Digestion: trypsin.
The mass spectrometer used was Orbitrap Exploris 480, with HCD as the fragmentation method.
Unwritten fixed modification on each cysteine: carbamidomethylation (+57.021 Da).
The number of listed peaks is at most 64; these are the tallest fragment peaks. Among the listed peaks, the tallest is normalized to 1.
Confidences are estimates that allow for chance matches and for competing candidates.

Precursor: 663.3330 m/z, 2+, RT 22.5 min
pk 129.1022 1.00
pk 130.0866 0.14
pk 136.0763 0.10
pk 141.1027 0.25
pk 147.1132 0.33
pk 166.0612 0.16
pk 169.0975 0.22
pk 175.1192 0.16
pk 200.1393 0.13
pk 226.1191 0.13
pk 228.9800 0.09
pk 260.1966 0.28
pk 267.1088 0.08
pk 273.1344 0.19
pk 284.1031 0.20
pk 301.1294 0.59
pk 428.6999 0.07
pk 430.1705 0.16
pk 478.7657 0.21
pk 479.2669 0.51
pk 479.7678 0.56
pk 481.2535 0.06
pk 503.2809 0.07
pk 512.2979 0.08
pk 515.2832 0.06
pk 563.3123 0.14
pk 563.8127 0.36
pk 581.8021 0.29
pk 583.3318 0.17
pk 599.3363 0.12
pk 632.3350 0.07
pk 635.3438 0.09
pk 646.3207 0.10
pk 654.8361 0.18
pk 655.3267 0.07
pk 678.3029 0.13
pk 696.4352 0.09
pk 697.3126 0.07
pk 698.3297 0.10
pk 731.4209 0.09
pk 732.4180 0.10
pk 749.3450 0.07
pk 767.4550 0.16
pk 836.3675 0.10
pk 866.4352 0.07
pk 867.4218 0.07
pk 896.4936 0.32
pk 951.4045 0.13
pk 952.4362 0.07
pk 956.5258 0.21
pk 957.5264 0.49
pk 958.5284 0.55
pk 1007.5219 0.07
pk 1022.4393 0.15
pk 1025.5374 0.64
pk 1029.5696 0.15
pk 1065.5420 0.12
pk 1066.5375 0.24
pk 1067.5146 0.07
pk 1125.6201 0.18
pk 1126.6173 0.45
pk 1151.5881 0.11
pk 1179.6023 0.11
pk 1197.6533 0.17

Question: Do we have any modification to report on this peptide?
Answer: None.

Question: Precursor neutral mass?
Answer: First m/z − 1.00728, then × 2: 1324.651 Da.

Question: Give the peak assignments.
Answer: 175.12 is y1 +R, 512.30 is y4 +HLS, 583.33 is y5 +A, 767.46 is y7 +AL, 896.49 is y8 +E, 1025.54 is y9 +E, 581.80 is y10^2 +H, 301.13 is b2 +YH, 430.17 is b3 +E, 1007.52 is y9-H2O, 273.13 is a2, 136.08 is imm(Y)

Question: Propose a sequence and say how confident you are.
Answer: YHEEALAHLSR (confidence 0.99)
Further peaks fit a co-eluting peptide: KGTGHPDYIADSASEEASR (3+), giving 481.25 is b5, 678.30 is y6, 749.35 is y7, 951.40 is y9, 1022.44 is y10